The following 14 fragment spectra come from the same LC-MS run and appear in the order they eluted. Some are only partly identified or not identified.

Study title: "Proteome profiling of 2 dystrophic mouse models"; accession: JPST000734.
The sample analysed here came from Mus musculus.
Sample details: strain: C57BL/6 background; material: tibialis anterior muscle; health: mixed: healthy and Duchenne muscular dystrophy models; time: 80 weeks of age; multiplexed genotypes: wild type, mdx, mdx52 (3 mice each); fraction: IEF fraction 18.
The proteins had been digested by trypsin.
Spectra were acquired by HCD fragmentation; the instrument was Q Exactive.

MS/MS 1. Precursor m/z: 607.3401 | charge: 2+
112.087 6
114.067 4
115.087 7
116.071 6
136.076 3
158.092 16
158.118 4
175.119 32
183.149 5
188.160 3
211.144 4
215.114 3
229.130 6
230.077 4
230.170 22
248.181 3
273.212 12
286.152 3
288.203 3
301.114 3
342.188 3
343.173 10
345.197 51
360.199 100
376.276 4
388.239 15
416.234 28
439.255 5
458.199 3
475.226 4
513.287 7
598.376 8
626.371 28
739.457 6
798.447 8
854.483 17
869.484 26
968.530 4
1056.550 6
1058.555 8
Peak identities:
- imm. R-NH3, 112.09
- y(1)-NH3, 158.09
- y(1), 175.12
- int(PL-CO), 183.15
- int(PL), 211.14
- y(2)-NH3, 229.13
- int(DGG), 230.08
- cleaved tag, 230.17
- y(3)-NH3, 286.15
- int(DGGA), 301.11
- y(4)-H2O, 342.19
- y(4)-NH3, 343.17
- b(1), 345.20
- y(4), 360.20
- a(2), 388.24
- b(2), 416.23
- int(PLLD), 439.26
- y(5)-NH3, 458.20
- y(5), 475.23
- b(3), 513.29
- a(4), 598.38
- b(4), 626.37
- b(5), 739.46
- y(8), 798.45
- b(6), 854.48
- y(9), 869.48
- b(8), 968.53
First choice: [+229.1629]-DAPLLDGGAR, probability 99%
Precursor mass error: -0.7 ppm; Observed mass: 1212.666 Da

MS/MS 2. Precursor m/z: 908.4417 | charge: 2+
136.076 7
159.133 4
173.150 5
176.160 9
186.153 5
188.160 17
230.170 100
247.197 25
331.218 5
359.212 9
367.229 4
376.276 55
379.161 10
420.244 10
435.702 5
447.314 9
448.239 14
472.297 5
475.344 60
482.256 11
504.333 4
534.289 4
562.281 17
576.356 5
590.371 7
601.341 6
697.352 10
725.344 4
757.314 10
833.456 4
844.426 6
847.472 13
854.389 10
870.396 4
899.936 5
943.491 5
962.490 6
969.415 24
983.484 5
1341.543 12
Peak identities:
- imm. Y, 136.08
- cleaved tag, 230.17
- y(1), 376.28
- a(1), 420.24
- b(1), 448.24
- y(2), 475.34
- a(2), 534.29
- b(2), 562.28
- y(3), 590.37
- a(3), 697.35
- b(3), 725.34
- y(5), 847.47
- b(4), 854.39
- p-NH3²⁺, 899.94
- b(5), 969.42
- b(8), 1341.54
First choice: [+229.1629]-W[+31.9898]NYEDEQDVK[+229.1629], probability 90%
Precursor mass error: -2.2 ppm; Observed mass: 1814.869 Da

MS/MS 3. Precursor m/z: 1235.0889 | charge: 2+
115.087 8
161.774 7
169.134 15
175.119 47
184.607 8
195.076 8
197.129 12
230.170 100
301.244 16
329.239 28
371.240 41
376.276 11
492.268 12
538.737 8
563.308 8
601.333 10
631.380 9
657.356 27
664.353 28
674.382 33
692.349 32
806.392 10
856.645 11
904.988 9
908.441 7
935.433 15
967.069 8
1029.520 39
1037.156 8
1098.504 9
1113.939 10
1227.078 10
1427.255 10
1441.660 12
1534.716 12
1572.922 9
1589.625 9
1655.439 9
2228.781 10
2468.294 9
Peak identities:
- int(PV-CO), 169.13
- y(1), 175.12
- int(PV), 197.13
- cleaved tag, 230.17
- a(1), 301.24
- b(1), 329.24
- y(3), 371.24
- b(2), 492.27
- b(3), 563.31
- y(5), 601.33
- a(4), 664.35
- b(4), 692.35
- b(5), 806.39
- b(6), 935.43
- y(9), 1029.52
- b(7), 1098.50
First choice: [+229.1629]-VM[+31.9898]AENEYGVGEPTETTEPVR, probability 90%
Precursor mass error: +2.1 ppm; Observed mass: 2468.163 Da

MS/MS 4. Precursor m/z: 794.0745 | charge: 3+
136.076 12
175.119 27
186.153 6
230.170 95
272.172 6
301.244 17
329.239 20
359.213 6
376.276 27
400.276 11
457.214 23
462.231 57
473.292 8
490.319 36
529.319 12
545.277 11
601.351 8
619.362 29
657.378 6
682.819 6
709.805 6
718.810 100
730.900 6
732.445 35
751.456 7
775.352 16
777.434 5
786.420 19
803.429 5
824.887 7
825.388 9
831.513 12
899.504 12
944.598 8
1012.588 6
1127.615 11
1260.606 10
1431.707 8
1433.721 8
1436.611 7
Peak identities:
- imm. Y, 136.08
- cleaved tag, 230.17
- b(1), 359.21
- y(1), 376.28
- b(6)²⁺, 457.21
- y(2)-NH3, 473.29
- y(2), 490.32
- b(3), 545.28
- y(3)-H2O, 601.35
- y(3), 619.36
- b(11)-H2O²⁺, 709.81
- b(11)²⁺, 718.81
- y(4), 732.45
- b(12)²⁺, 775.35
- b(13)²⁺, 824.89
- b(13)²⁺+i, 825.39
- y(5), 831.51
- y(6), 944.60
- b(11), 1436.61
First choice: [+229.1629]-EADRN[-17.0265]DSGTYDLVLENK[+229.1629], probability 70%; alternatively anything else, probability 30%
Observed mass: 2379.202 Da

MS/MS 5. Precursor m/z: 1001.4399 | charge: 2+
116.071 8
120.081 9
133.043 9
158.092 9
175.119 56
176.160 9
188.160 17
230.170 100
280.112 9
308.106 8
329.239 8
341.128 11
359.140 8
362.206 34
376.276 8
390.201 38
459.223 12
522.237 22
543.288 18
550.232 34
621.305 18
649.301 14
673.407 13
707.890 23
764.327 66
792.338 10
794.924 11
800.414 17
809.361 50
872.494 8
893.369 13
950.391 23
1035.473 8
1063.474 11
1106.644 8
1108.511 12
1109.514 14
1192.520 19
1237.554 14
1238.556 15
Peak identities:
- imm. F, 120.08
- imm. C(cam), 133.04
- y(1)-NH3, 158.09
- y(1), 175.12
- cleaved tag, 230.17
- int(C[+57.0215]F-CO), 280.11
- int(C[+57.0215]F), 308.11
- int(PTC[+57.0215]-H2O), 341.13
- int(PTC[+57.0215]), 359.14
- a(1), 362.21
- b(1), 390.20
- a(2), 522.24
- b(2), 550.23
- a(3), 621.31
- b(3), 649.30
- b(4), 764.33
- y(6)-NH3, 792.34
- y(6), 809.36
- b(5), 893.37
- b(6), 950.39
- b(7), 1063.47
- y(9), 1108.51
- y(9)+i, 1109.51
- b(8), 1192.52
- y(10), 1237.55
- y(10)+i, 1238.56
First choice: [+229.1629]-C[+57.0215]C[+57.0215]VDEGLEPTC[+57.0215]FER selected as M+1, probability 99%
Observed mass: 2000.865 Da (M+1 peak)

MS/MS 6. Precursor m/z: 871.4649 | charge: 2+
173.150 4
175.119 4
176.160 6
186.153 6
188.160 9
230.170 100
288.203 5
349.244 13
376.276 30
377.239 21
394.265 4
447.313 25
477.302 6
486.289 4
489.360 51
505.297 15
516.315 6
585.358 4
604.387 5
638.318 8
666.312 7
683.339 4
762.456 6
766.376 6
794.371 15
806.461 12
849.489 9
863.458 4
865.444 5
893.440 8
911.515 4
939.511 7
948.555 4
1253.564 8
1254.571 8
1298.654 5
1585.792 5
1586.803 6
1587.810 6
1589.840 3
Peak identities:
- cleaved tag, 230.17
- a(1), 349.24
- y(1), 376.28
- b(1), 377.24
- a(2), 477.30
- y(2), 489.36
- b(2), 505.30
- y(3), 604.39
- y(5), 762.46
- a(4), 766.38
- b(4), 794.37
- y(6), 849.49
- a(5), 865.44
- b(5), 893.44
- y(7), 948.56
- b(9), 1253.56
- b(9)+i, 1254.57
First choice: [+229.1629]-FQC[+57.0215]Q[+0.9840]VSGTDLK[+229.1629], probability 85%; alternatively [+229.1629]-FQ[+0.9840]C[+57.0215]QVSGTDLK[+229.1629], probability 10%
The peaks do not settle the modification site.
Precursor mass error: +1.7 ppm; Observed mass: 1740.915 Da

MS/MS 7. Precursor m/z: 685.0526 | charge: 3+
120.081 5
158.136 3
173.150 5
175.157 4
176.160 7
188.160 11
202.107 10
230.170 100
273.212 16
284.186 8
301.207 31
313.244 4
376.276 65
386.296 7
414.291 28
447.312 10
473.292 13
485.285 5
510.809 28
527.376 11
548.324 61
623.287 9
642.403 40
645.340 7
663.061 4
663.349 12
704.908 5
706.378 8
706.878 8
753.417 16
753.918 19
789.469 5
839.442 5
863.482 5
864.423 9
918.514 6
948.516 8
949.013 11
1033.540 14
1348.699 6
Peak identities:
- imm. F, 120.08
- cleaved tag, 230.17
- a(1), 273.21
- b(1), 301.21
- y(1), 376.28
- a(2), 386.30
- b(2), 414.29
- y(2)-H2O, 473.29
- y(5)²⁺, 510.81
- b(3), 527.38
- y(3), 548.32
- b(4), 642.40
- y(4)-H2O, 645.34
- y(4), 663.35
- y(8)²⁺, 706.38
- y(8)²⁺+i, 706.88
- b(9)²⁺, 753.42
- b(9)²⁺+i, 753.92
- b(5), 789.47
- b(11)²⁺, 839.44
- b(6), 918.51
- b(7), 1033.54
First choice: [+229.1629]-ALLDFEDK[+229.1629]N[+0.9840]GDK[+229.1629], probability 99%
Precursor mass error: +0.6 ppm; Observed mass: 2052.136 Da

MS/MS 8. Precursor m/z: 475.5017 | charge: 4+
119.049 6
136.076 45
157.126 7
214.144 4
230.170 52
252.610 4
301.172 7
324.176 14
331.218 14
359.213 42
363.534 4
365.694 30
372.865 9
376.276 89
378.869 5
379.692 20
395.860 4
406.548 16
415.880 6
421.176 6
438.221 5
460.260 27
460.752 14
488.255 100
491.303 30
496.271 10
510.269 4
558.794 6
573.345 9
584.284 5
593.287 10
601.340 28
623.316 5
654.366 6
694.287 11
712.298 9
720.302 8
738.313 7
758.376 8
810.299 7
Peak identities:
- imm. Y, 136.08
- cleaved tag, 230.17
- a(1), 331.22
- b(1), 359.21
- y(1), 376.28
- a(2), 460.26
- b(2), 488.26
- y(2), 491.30
- a(3), 573.35
- y(8)-H2O²⁺, 584.28
- y(8)²⁺, 593.29
- b(3), 601.34
- y(3), 654.37
First choice: [+229.1629]-EEIIPVAPEYDK[+229.1629] and a calcium ion in place of two protons (+37.947 Da), position not fixed by the fragments, probability 90%
Observed mass: 1897.978 Da

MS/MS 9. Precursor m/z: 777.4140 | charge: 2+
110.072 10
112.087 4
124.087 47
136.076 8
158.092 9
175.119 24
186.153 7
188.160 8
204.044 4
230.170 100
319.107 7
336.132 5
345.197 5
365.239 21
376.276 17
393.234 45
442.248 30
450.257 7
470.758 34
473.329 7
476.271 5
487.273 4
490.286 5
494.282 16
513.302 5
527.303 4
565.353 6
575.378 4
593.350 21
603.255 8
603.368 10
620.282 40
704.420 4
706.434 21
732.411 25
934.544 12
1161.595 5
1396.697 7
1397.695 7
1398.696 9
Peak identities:
- imm. R-NH3, 112.09
- imm. Y, 136.08
- y(1)-NH3, 158.09
- y(1), 175.12
- cleaved tag, 230.17
- a(1), 365.24
- b(1), 393.23
- b(2)-H2O, 476.27
- b(2), 494.28
- a(3), 565.35
- b(3), 593.35
- y(5)-NH3, 603.26
- y(5), 620.28
- b(4), 706.43
- b(6), 934.54
- y(10), 1161.60
First choice: [+229.1629]-YTVILDN[+0.9840]AVC[+57.0215]R, probability 90%
Precursor mass error: +0.8 ppm; Observed mass: 1552.813 Da

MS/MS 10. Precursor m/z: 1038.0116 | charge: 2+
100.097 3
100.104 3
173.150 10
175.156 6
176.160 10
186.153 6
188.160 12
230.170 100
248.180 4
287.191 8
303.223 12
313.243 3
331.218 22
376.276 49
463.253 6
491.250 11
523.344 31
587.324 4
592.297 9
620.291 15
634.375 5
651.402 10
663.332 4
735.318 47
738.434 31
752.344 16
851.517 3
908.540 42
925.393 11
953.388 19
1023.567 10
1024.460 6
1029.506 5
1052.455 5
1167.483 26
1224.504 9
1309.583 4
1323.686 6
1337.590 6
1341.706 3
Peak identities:
- cleaved tag, 230.17
- a(1), 303.22
- b(1), 331.22
- y(1), 376.28
- a(2), 463.25
- b(2), 491.25
- y(2), 523.34
- a(3), 592.30
- b(3), 620.29
- y(3)-NH3, 634.38
- y(3), 651.40
- b(4), 735.32
- y(4), 738.43
- y(5), 851.52
- y(6), 908.54
- a(5), 925.39
- b(5), 953.39
- y(7), 1023.57
- a(6), 1024.46
- p-NH3²⁺, 1029.51
- b(6), 1052.46
- b(7), 1167.48
- b(8), 1224.50
- y(9)-NH3, 1323.69
- b(9), 1337.59
First choice: [+229.1629]-TC[+57.0215]EDW[+31.9898]VDGISQFK[+229.1629], probability 90%
Precursor mass error: +0.2 ppm; Observed mass: 2074.009 Da

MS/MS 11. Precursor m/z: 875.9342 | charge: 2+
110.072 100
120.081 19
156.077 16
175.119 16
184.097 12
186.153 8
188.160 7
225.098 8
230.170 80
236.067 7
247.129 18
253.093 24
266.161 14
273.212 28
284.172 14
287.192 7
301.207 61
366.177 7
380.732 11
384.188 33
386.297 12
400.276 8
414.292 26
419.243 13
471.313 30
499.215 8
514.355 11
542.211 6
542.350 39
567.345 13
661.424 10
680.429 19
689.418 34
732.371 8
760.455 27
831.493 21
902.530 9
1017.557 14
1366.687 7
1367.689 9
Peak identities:
- y(1), 175.12
- cleaved tag, 230.17
- b(1), 287.19
- b(2), 400.28
- y(3), 419.24
- y(6), 732.37
First choice: [+229.1629]-GLTE[+14.0157]MEDTPDMLR, probability 15%; alternatively [+229.1629]-GLTEME[+14.0157]DTPDMLR, probability 15%; alternatively anything else, probability 70%
The peaks do not settle the modification site.
Observed mass: 1749.854 Da

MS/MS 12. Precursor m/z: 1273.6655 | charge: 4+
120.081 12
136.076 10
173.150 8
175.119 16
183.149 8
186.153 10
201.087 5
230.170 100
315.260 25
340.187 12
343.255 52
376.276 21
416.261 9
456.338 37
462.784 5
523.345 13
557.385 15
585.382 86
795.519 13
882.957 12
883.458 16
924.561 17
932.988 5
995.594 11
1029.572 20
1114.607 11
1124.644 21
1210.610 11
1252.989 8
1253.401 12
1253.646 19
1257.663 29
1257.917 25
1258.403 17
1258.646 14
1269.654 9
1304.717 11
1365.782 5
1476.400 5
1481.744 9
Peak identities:
- imm. F, 120.08
- y(1), 175.12
- int(EA), 201.09
- cleaved tag, 230.17
- a(1), 315.26
- int(LEP), 340.19
- b(1), 343.26
- y(3), 416.26
- b(2), 456.34
- a(3), 557.39
- b(3), 585.38
- b(5), 795.52
- b(6), 924.56
- b(7), 995.59
- y(9), 1029.57
- b(8), 1124.64
- b(10), 1365.78
First choice: [+229.1629]-LLEPLEAEIQQGVNLK[+229.1629]EEDFNK[+229.1629]DM[+15.9949]SEDNEGTVNELLQR selected as M+1, probability 70%; alternatively [+229.1629]-LLEPLEAEIQQGVN[+0.9840]LK[+229.1629]EEDFNK[+229.1629]DM[+15.9949]SEDNEGTVNELLQR, probability 10%; alternatively anything else, probability 20%
The extra dalton could be deamidation or an isotope peak.
Observed mass: 5090.633 Da (M+1 peak)

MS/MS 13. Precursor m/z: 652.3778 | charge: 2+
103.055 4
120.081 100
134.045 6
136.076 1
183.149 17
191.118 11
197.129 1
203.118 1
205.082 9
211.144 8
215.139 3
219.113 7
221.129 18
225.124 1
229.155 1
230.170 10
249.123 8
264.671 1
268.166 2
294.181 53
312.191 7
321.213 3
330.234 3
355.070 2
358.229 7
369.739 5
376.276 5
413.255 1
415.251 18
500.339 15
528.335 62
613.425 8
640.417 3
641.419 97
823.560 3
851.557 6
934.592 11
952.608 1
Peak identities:
- imm. F, 120.08
- y(1), 134.05
- int(LP-CO), 183.15
- int(FA-CO), 191.12
- int(LT-H2O), 197.13
- y(2), 205.08
- int(LP), 211.14
- int(LT), 215.14
- int(FA), 219.11
- int(TF-CO), 221.13
- cleaved tag, 230.17
- int(TF), 249.12
- int(PLT-H2O), 294.18
- int(PLT), 312.19
- a(1), 330.23
- b(1), 358.23
- b(2), 415.25
- a(3), 500.34
- b(3), 528.34
- a(4), 613.43
- b(4), 641.42
- a(6), 823.56
- b(6), 851.56
- b(7)-H2O, 934.59
- b(7), 952.61
First choice: [+229.1629]-QGLLPLTFAD, probability 99%
Precursor mass error: +1.8 ppm; Observed mass: 1302.741 Da

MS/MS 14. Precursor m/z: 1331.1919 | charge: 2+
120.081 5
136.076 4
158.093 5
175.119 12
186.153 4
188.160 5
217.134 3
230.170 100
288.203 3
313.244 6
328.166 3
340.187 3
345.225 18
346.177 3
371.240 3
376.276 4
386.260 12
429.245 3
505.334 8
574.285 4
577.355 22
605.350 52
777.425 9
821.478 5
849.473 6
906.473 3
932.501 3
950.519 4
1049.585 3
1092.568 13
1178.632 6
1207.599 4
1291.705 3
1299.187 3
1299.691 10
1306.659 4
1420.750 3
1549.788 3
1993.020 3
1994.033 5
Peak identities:
- imm. F, 120.08
- imm. Y, 136.08
- y(1)-NH3, 158.09
- y(1), 175.12
- cleaved tag, 230.17
- y(2), 288.20
- int(PFT-H2O), 328.17
- int(PFT), 346.18
- y(3)-CH4SO, 371.24
- int(K[+100.0160]PFT), 574.29
- a(2), 577.36
- b(2), 605.35
- y(7)-CH4SO, 777.43
- a(4), 821.48
- b(4), 849.47
- y(8)-CH4SO, 906.47
- b(5)-H2O, 932.50
- b(5), 950.52
- b(6), 1049.59
- y(10)-CH4SO, 1092.57
- b(7), 1178.63
- y(11)-CH4SO, 1207.60
- b(8), 1291.71
- p-CH4SO²⁺, 1299.19
- y(12)-CH4SO, 1306.66
- y(18)-CH4SO, 1993.02
- y(18)-CH4SO+i, 1994.03
First choice: [+229.1629]-FK[+100.0160]PFTVEIVDSVEAYATM[+15.9949]LR, probability 40%; alternatively anything else, probability 60%
Observed mass: 2660.369 Da